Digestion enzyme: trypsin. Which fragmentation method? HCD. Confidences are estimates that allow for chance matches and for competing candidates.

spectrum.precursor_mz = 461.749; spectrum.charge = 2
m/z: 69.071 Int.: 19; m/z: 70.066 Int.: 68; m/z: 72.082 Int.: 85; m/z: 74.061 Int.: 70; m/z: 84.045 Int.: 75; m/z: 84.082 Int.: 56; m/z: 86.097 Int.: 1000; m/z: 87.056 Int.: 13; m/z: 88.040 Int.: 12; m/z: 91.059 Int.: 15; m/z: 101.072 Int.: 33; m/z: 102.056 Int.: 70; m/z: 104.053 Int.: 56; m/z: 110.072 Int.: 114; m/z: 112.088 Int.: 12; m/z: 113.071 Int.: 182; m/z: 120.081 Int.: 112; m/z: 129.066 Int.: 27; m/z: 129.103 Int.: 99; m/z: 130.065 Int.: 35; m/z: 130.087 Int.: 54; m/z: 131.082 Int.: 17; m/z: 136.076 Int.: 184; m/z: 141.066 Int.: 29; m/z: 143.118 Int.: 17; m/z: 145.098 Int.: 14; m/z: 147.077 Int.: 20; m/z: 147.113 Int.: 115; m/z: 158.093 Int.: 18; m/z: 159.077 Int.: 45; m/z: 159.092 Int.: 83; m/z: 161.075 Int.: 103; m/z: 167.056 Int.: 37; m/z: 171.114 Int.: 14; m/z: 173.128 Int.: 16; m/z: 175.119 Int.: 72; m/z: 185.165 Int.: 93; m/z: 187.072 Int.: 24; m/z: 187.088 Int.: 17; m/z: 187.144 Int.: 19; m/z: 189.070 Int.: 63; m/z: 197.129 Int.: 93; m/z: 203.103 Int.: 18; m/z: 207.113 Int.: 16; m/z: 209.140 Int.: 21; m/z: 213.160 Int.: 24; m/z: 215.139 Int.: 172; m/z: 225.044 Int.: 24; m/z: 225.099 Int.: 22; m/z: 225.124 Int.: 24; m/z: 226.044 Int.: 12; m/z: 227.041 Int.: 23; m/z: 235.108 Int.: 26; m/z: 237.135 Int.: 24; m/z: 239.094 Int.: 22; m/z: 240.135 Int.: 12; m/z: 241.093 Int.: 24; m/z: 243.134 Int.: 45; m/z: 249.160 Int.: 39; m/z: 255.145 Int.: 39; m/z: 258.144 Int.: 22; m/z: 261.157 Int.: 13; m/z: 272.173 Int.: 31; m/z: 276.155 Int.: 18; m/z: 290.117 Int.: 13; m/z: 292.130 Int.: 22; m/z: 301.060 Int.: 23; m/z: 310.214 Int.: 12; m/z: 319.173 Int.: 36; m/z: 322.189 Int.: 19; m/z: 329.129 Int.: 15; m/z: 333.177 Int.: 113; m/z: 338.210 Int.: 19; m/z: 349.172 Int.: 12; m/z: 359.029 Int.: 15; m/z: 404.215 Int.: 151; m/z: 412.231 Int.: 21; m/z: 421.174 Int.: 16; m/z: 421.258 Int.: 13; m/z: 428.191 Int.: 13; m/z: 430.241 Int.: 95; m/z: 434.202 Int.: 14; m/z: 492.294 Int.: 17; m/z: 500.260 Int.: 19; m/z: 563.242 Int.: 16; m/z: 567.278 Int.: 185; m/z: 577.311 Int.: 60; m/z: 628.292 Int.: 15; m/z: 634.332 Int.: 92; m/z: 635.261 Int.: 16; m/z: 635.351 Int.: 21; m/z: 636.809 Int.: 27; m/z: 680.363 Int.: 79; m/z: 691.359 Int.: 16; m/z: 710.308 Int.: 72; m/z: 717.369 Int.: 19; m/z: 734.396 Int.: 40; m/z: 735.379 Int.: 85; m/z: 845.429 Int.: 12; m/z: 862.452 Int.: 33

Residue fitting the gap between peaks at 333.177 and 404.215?
The spacing of 71.038 matches alanine (A), whose residue mass is 71.037.

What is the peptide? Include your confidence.
1. ELIYAGEK, 99%

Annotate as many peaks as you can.
86.097 L/I immonium | 567.278 y5+ | 136.076 Y immonium | 215.139 a2+ | 404.215 y4+ | 147.113 y1+ | 333.177 y3+ | 129.103 y1-H2O+ | 680.363 y6+ | 84.045 E-H2O immonium | 102.056 a1+ | 84.082 K-NH3 immonium | 130.087 y1-NH3+ | 243.134 b2+ | 159.077 int(GE-CO) | 101.072 int(AG-CO) | 129.066 int(AG) | 235.108 int(YA) | 187.072 int(GE) | 225.124 b2-H2O+ | 258.144 y2-H2O+ | 292.130 int(YAG) | 338.210 b3-H2O+ | 276.155 y2+ | 421.174 int(YAGE) | 207.113 int(YA-CO)

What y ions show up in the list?
y1, y2, y3, y4, y5 and y6.